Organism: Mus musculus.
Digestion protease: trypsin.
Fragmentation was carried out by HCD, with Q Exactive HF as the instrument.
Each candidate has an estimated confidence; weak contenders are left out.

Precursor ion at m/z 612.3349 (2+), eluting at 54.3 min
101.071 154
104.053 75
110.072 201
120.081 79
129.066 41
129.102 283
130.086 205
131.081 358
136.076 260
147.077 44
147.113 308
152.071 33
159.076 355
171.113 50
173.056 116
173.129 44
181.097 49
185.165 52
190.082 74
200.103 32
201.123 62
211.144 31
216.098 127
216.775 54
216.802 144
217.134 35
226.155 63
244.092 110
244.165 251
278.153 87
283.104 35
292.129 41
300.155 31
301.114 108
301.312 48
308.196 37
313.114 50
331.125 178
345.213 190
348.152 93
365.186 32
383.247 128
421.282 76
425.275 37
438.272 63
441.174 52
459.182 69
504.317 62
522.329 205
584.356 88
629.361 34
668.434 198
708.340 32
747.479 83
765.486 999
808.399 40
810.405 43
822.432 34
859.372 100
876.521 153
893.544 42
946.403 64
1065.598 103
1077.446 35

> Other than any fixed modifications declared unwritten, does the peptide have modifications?
No, nothing to report.

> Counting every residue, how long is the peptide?
12 residues.

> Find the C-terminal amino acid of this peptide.
Lysine, K.

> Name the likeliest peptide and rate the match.
SAGDQPPLLTPK
Probability: 0.99
Next best: nothing close

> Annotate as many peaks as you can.
y1 = 147.113, y2 = 244.165, y3 = 345.213, y6 = 668.434, y7 = 765.486, y7^2 = 383.247, y8 = 893.544, y10 = 1065.598, b2 = 159.076, b3 = 216.098, b4 = 331.125, b5 = 459.182, y1-H2O = 129.102, y1-NH3 = 130.086, y2-H2O = 226.155, y7-H2O = 747.479, y8-NH3 = 876.521, y8-H2O^2 = 438.272, b4-H2O = 313.114, b5-H2O = 441.174, a2 = 131.081, AG internal = 129.066, GD internal = 173.056, PL internal = 211.144, DQ internal = 244.092, GDQ internal = 301.114, PPL internal = 308.196, PPLL internal = 421.282, PLLT internal = 425.275, PPLLT internal = 522.329, immonium Q = 101.071

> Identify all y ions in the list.
y1, y2, y3, y6, y7, y8 and y10.

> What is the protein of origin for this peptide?
[F-actin]-monooxygenase MICAL3 (Mical3, Q8CJ19), residues 1392 to 1403.

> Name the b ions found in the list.
b2, b3, b4 and b5.

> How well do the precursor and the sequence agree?
A theoretical m/z of 612.3352 puts the error at -0.4 ppm.